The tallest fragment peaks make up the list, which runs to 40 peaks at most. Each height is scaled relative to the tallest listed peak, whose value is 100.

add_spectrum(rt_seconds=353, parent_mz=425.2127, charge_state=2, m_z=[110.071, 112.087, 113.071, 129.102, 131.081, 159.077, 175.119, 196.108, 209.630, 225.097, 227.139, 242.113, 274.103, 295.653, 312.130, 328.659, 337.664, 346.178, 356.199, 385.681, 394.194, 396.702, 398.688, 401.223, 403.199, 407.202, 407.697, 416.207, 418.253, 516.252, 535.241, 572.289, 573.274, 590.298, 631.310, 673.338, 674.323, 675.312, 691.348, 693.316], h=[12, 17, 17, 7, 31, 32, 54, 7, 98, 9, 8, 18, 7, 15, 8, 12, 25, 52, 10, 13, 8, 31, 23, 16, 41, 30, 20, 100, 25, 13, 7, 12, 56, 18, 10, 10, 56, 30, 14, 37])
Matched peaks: 175.12 -> y1, 418.25 -> y3, 590.30 -> y5, 295.65 -> y5^2+, 691.35 -> y6, 346.18 -> y6^2+, 396.70 -> y7^2+, 159.08 -> b2, 675.31 -> b7, 401.22 -> y3-17, 516.25 -> y4-17, 572.29 -> y5-18, 573.27 -> y5-17, 673.34 -> y6-18, 674.32 -> y6-17, 337.66 -> y6-17^2+, 242.11 -> b3-18, 131.08 -> a2, 416.21 -> parent-18^2+, 274.10 -> internal-TGD, 112.09 -> imm(R-17)
Ranked matches:
#1 GTTGDSRR: very high, 99%
Modified residues: none; Formula: C31H56N14O14; Calculated monoisotopic mass: 848.4100 Da; Precursor mass error: +0.9 ppm; Bond coverage: 5 of 7; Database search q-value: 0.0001; Protein's organism: Akkermansia muciniphila; Measured neutral mass: 848.411 Da; Order not fixed by the main ion series: G4-D5, S6-R7

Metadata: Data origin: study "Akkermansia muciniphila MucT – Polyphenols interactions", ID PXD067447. Species sampled: Akkermansia muciniphila ATCC BAA-835. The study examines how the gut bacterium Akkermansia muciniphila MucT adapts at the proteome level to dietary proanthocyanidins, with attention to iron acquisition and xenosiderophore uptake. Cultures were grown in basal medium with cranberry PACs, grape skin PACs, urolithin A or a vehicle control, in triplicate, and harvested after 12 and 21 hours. Conditions of this sample: strain: MucT (ATCC BAA-835); material: cells; medium: basal medium; treatment: vehicle control; time: 21 h. Cleaved with trypsin. MS instrument: Orbitrap Exploris 480 | fragmentation: HCD.